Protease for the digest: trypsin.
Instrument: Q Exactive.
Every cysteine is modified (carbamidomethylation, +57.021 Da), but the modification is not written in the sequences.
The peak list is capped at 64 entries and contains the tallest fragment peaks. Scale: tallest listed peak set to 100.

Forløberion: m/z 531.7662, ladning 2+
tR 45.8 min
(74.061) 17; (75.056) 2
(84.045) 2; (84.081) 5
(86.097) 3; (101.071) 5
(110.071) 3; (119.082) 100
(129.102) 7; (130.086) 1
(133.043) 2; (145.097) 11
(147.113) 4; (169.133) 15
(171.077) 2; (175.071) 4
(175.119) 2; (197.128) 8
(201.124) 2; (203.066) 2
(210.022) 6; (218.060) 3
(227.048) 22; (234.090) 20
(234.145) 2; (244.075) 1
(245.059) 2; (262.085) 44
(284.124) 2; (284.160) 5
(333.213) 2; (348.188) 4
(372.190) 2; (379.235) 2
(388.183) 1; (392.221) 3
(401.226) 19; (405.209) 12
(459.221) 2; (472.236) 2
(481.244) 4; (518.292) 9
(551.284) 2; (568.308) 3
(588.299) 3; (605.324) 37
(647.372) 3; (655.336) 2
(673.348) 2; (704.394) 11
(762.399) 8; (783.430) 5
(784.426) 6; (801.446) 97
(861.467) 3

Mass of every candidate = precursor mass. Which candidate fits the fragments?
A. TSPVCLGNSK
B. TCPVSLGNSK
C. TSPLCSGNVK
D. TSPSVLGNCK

B; TCPVSLGNSK.

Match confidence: 99%
Fragment ions:
ion	m/z
a1	74.061
imm(K-NH3)	84.081
imm(L/I)	86.097
y1-H2O	129.102
y1-NH3	130.086
imm(C(cam))	133.043
y1	147.113
internal PV-CO	169.133
internal PV	197.128
internal SL	201.124
a2	234.090
y2	234.145
b2-H2O	244.075
b2	262.085
internal PVS	284.160
y3	348.188
internal SLGN	372.190
y4-NH3	388.183
y8-H2O²⁺	392.221
y8²⁺	401.226
y4	405.209
y9-H2O²⁺	472.236
y9²⁺	481.244
y5	518.292
internal PVSLGN	568.308
y6-NH3	588.299
y6	605.324
y7	704.394
y8-H2O	783.430
y8-NH3	784.426
y8	801.446